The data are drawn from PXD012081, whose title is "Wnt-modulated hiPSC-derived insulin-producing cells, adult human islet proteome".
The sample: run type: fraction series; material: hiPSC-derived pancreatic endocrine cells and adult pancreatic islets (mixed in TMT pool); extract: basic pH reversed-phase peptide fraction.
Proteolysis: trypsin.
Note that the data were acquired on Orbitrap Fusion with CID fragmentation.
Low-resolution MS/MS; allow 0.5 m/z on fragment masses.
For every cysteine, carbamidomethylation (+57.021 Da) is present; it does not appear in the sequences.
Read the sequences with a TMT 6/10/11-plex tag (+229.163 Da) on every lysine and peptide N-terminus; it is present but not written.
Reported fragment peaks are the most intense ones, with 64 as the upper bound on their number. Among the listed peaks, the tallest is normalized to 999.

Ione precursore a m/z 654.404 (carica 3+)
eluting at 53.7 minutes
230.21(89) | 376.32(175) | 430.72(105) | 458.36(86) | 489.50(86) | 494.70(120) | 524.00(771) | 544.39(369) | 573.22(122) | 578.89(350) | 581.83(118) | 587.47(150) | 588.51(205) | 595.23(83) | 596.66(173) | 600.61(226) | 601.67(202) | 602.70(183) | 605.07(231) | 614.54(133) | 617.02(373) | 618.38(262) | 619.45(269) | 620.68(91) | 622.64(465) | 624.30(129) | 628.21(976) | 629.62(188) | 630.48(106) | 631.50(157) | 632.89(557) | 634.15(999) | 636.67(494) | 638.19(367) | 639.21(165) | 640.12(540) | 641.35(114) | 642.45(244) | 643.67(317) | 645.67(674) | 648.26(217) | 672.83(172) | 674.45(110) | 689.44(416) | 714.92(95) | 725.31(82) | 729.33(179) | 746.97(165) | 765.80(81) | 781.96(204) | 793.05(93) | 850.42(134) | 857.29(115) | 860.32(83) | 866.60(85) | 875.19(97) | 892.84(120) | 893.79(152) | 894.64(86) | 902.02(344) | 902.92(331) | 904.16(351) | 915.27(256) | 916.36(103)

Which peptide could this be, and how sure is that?
IRDDADKTVIK (confidence 0.99)

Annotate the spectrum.
376.32,y_1
458.36,b_6^2+
489.50,y_2
524.00,y_5^2+
588.51,y_3
614.54,b_3
617.02,y_7^2+
636.67,b_7^2+
674.45,y_8^2+
689.44,y_4
729.33,b_4

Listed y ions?
y1, y2, y3, y4, y5, y7 and y8.

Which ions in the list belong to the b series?
b3, b4, b6 and b7.